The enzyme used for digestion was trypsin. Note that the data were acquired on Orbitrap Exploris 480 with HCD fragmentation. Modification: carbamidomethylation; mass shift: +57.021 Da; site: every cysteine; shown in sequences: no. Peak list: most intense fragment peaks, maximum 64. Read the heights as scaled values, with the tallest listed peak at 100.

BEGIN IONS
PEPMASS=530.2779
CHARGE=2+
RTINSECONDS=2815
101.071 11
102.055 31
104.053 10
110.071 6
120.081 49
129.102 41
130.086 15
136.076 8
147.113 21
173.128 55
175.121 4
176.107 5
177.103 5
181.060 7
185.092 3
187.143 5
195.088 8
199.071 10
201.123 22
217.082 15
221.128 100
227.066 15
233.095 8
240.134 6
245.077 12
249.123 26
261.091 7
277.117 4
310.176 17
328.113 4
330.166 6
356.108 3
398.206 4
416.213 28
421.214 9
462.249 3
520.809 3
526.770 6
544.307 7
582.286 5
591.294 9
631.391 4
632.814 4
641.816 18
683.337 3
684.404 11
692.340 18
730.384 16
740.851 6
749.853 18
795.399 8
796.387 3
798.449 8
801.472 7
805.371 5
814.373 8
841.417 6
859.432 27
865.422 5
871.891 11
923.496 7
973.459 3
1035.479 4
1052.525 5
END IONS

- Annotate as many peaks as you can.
  imm(E) at 102.055 | y1-H2O at 129.102 | y1-NH3 at 130.086 | y1 at 147.113 | a2 at 173.128 | b2 at 201.123 | b3 at 330.166 | y4-H2O at 398.206 | y4 at 416.213 | y7-H2O++ at 421.214 | y5 at 544.307 | y6 at 730.384 | y7-H2O at 841.417 | y7 at 859.432

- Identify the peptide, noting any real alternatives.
  SLEWKPGDK (very strong, 99%)

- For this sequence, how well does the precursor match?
  With a calculated m/z of 530.2771, the error comes to +1.5 ppm.